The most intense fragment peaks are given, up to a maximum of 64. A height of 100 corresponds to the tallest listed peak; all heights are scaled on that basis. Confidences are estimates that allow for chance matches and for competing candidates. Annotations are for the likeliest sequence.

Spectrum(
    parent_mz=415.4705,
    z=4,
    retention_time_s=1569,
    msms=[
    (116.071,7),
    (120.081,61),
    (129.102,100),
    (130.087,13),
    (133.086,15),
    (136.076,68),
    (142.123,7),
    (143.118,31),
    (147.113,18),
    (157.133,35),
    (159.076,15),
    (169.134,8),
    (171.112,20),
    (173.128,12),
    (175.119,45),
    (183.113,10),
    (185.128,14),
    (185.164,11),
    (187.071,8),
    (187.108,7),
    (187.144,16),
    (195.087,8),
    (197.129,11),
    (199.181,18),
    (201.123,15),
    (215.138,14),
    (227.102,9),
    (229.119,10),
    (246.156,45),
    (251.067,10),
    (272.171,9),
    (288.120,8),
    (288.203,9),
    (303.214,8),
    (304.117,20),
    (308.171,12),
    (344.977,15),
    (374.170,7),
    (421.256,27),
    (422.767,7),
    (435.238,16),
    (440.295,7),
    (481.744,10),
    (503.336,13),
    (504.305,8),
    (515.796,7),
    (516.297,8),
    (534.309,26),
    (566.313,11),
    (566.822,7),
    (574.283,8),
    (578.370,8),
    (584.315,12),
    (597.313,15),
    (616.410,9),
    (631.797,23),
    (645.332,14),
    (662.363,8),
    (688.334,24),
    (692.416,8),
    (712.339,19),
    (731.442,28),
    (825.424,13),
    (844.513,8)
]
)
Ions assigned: 175.12 (y1 +R) | 246.16 (y2 +A) | 597.31 (y5 +HVD) | 712.34 (y6 +D) | 825.42 (y7 +I) | 481.74 (y8^2 +H) | 574.28 (y10^2 +AN) | 631.80 (y11^2 +D) | 688.33 (y12^2 +L) | 171.11 (b2 +VA) | 143.12 (a2)
Possible identities:
1) VALLDANHIDHVDAR [0.99]
Elemental formula: C71H115N23O23
Monoisotopic mass: 1657.8536 Da
Precursor error: -0.4 ppm
Intensity explained: 23%
Cleavages seen: 10 of 14
Neutral mass: 1657.853 Da

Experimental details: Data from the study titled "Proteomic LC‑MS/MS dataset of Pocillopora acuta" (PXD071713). organism=Pocillopora acuta. Conditions of this sample: material: whole larvae (pool of 10); time: planula larva. Proteolysis: trypsin. Setup: Q Exactive HF, HCD.